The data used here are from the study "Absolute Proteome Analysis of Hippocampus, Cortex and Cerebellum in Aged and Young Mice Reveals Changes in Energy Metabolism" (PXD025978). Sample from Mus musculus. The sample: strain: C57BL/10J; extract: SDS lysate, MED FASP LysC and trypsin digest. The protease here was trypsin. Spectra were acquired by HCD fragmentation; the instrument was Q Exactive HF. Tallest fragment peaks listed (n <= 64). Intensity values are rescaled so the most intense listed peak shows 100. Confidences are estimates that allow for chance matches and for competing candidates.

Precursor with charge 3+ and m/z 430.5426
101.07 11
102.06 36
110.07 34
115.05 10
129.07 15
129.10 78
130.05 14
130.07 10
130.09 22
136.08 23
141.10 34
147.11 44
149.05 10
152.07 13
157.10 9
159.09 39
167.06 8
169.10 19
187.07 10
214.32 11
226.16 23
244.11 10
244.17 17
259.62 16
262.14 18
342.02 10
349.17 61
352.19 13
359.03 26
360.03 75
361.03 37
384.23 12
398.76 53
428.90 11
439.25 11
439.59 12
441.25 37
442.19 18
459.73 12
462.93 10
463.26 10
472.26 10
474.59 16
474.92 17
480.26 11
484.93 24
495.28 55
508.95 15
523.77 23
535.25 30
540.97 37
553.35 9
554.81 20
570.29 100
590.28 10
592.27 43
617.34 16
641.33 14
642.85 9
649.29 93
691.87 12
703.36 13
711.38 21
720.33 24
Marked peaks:
y1 +K: 147.11
y2 +D: 262.14
y3 +S: 349.17
y4 +W: 535.25
y5 +G: 592.27
y6 +G: 649.29
y7 +A: 720.33
b2 +KP: 226.16
b3^2+ +S: 157.10
b4 +A: 384.23
b5 +G: 441.25
b6 +E: 570.29
b7 +A: 641.33
y1-18: 129.10
y1-17: 130.09
y4-17^2+: 259.62
internal-PSAGE: 442.19
E immonium: 102.06
W immonium: 159.09
Leading candidate: KPSAGEAGGWSDK (confident)
Chemical formula: C55H84N16O20 | Precursor mass error: +0.9 ppm | Order taken from the database: K1-P2